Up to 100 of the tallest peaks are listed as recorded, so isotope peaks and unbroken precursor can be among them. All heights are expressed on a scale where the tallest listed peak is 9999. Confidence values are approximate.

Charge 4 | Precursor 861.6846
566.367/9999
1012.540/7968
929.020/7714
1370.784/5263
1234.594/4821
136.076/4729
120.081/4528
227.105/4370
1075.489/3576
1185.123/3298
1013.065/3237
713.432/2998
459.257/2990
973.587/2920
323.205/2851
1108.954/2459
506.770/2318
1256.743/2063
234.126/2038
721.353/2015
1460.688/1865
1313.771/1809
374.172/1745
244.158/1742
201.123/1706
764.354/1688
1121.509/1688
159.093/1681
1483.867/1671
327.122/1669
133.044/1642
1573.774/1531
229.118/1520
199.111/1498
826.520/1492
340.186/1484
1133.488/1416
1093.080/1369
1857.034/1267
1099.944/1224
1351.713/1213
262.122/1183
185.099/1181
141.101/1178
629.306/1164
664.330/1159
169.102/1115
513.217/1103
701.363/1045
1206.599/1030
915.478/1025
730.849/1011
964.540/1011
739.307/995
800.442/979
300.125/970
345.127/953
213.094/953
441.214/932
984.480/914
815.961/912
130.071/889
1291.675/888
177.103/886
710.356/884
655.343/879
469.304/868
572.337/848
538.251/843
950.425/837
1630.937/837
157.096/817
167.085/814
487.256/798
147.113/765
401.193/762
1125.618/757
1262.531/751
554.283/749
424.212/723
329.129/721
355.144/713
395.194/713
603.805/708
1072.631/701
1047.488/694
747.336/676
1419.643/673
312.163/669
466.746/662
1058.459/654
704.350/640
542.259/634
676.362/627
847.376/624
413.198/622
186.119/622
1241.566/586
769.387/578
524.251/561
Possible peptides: {"VESK[Carbamidomethyl]YGPPC[Carbamidomethyl]PSC[Carbamidomethyl]PAPEFLGGPSVFLFPPKPK": "fair, 70%"}
Observed mass: 3442.709 Da
Labelled peaks:
m/z 147.113: y1
m/z 566.367: y5
m/z 713.432: y6
m/z 826.520: y7
m/z 973.587: y8
m/z 1256.743: y11
m/z 1313.771: y12
m/z 1370.784: y13
m/z 1483.867: y14
m/z 1630.937: y15
m/z 1857.034: y17
m/z 929.020: y17^2+
m/z 964.540: y18^2+
m/z 1013.065: y19^2+
m/z 1093.080: y20^2+
m/z 1185.123: y22^2+
m/z 229.118: b2
m/z 664.330: b5
m/z 721.353: b6
m/z 1075.489: b9
m/z 538.251: b9^2+
m/z 401.193: b7-NH3^2+
m/z 1058.459: b9-NH3
m/z 1241.566: b11-H2O
m/z 201.123: a2
m/z 1047.488: a9
m/z 329.129: int. C[Carbamidomethyl]PA
m/z 355.144: int. PPC[Carbamidomethyl]
m/z 374.172: int. PEF
m/z 395.194: int. PAPE
m/z 487.256: int. PEFL
m/z 513.217: int. PSC[Carbamidomethyl]PA
m/z 542.259: int. PAPEF
m/z 655.343: int. PAPEFL
m/z 120.081: F immonium
m/z 133.044: C(cam) immonium
m/z 136.076: Y immonium

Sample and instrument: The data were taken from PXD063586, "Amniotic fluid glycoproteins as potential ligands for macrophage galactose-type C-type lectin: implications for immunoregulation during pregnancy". Organism of origin: Homo sapiens. Recorded for this sample: material: amniotic fluid. The digest was prepared with trypsin. MS instrument: Orbitrap Exploris 480.